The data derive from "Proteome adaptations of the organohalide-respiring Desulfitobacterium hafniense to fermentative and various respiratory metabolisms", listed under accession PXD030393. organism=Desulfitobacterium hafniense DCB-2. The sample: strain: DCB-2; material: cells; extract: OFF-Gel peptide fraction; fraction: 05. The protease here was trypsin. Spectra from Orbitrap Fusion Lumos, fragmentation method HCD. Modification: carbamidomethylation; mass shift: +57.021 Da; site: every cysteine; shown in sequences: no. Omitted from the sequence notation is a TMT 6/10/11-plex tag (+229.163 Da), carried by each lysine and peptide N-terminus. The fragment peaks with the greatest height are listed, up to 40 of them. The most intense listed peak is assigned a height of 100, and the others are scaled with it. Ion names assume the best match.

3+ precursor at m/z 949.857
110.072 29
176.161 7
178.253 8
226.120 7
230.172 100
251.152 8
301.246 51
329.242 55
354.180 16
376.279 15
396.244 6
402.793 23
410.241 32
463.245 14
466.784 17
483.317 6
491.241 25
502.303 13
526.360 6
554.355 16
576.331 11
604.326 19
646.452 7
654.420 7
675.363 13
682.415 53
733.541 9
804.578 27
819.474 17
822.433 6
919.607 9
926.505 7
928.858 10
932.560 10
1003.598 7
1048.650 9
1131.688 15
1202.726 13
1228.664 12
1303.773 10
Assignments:
y1	376.28
y2	733.54
y3	804.58
y3²⁺	402.79
y4	919.61
y5	1048.65
b1	329.24
b3	483.32
b4	554.36
b5	682.42
b6	819.47
b6²⁺	410.24
b7	932.56
b7²⁺	466.78
b8	1003.60
b8²⁺	502.30
y6-CH4SO	1131.69
y7-CH4SO	1202.73
y8-CH4SO	1303.77
a1	301.25
a4	526.36
a5	654.42
int. PGA	226.12
int. HL	251.15
int. PGAQ	354.18
int. PGAQH	491.24
int. PGAQHL	604.33
imm H	110.07
tag ion	230.17
Suggested sequence: VPGAQHLAFNSETAM[Oxidation]EDAKK
Probability correct: 99%
Modified residues: oxidation on M15; Chemical formula: C116[13C]12H206N29[15N]3O38S; Bonds covered: 12 of 19; Taxon: Desulfitobacterium hafniense; Measured neutral mass: 2846.549 Da; Order not fixed by the main ion series: P2-G3, F9-M15